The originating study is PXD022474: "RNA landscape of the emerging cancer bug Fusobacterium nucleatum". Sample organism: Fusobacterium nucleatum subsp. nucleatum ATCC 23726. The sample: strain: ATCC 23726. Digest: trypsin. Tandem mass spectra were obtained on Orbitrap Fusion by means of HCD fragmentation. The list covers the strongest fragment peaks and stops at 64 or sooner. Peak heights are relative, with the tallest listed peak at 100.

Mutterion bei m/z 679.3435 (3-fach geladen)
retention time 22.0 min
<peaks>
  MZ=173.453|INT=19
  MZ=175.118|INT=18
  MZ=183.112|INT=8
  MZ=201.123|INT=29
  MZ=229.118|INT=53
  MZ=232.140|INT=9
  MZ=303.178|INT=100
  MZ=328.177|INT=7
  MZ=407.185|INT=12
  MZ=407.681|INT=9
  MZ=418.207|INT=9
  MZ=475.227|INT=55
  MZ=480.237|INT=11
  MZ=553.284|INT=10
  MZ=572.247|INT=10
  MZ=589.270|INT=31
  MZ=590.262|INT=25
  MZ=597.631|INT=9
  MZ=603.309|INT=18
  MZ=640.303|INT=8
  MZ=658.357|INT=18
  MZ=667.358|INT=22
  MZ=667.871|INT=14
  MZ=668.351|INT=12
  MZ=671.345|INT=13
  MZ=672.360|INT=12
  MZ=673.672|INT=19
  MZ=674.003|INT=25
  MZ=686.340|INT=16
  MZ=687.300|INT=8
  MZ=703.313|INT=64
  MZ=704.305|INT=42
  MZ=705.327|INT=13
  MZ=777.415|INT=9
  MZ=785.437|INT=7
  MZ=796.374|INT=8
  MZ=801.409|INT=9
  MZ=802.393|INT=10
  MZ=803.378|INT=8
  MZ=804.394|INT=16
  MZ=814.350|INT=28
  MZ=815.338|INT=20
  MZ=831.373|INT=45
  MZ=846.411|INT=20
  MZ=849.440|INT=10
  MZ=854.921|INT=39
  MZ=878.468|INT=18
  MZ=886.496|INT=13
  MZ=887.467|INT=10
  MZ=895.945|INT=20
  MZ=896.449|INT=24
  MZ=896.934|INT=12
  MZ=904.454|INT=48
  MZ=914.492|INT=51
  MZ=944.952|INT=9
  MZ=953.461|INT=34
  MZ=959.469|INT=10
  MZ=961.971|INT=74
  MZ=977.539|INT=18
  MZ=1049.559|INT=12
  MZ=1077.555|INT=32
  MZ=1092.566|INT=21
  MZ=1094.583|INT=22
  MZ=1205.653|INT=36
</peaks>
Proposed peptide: IDVTSRLEYKQNNGDAGR
Chance of being right: 99%
Elemental formula: C84H138N28O31
Theoretical neutral mass: 2035.0083 Da
Intensity explained: 73%
Bonds covered: 15 of 17
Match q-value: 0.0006
Protein match: Major outer membrane protein (HMPREF0397_1003, D5RCR8)
Protein positions: 147-164
Identified fragments: 175.118 y1, 201.123 a2, 229.118 b2, 232.140 y2, 303.178 y3, 328.177 b6-NH3++, 407.185 y8-H2O++, 407.681 y8-NH3++, 418.207 y4, 475.227 y5, 480.237 y9++, 572.247 y6-NH3, 589.270 y6, 603.309 y16+++, 658.357 b11-H2O++, 667.358 b11++, 672.360 b6, 673.672 prec-NH3+++, 674.003 prec-NH3+++ 13C, 703.313 y7, 801.409 b14-NH3++, 804.394 y14++, 814.350 y8-NH3, 831.373 y8, 846.411 y15-NH3++, 854.921 y15++, 886.496 a8, 895.945 y16-NH3++, 896.449 y16-NH3++ 13C, 904.454 y16++, 914.492 b8, 953.461 y17-NH3++, 959.469 y9, 961.971 y17++, 1049.559 a9, 1077.555 b9, 1205.653 b10